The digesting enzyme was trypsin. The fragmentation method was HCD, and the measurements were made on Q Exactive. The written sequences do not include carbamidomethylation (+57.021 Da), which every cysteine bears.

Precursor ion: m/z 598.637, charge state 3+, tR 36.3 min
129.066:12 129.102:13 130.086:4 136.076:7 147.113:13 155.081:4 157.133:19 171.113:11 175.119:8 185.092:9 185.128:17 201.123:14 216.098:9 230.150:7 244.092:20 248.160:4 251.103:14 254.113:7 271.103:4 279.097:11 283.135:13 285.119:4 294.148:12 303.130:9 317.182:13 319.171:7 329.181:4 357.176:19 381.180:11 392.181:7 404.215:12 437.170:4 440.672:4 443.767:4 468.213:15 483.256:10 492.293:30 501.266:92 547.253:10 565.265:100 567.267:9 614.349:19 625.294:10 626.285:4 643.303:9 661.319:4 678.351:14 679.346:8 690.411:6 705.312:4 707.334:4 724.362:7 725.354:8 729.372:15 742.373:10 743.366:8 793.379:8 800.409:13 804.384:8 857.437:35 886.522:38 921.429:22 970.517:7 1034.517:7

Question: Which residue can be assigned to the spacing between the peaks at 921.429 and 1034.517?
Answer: Observed 113.088, residue mass 113.084, matched to leucine or isoleucine (L/I).

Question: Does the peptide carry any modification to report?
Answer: Yes; oxidation on M17.

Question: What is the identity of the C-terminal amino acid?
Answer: Lysine (K)

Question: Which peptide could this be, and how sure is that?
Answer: {"LASTNSSVLGADLPSSM[+15.9949]K": 0.99}

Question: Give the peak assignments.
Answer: 565.27 [y5], 501.27 [y5-CH4SO], 857.44 [y9-CH4SO], 921.43 [y9], 244.09 [internal GAD], 157.13 [a2], 357.18 [internal LGAD], 614.35 [y6-CH4SO], 185.13 [b2], 729.37 [y7-CH4SO], 468.21 [y4], 678.35 [y6], 147.11 [y1], 317.18 [y3-CH4SO], 129.10 [y1-H2O], 283.14 [y5++], 404.22 [y4-CH4SO], 294.15 [y2], 381.18 [y3], 547.25 [y5-H2O], 742.37 [b8-H2O], 303.13 [internal STN], 643.30 [b7-H2O], 793.38 [y7], 743.37 [b8-NH3], 970.52 [y10-CH4SO], 1034.52 [y10], 230.15 [y2-CH4SO], 661.32 [b7], 130.09 [y1-NH3], 285.12 [internal STN-H2O]

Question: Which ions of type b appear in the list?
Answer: b2 and b7.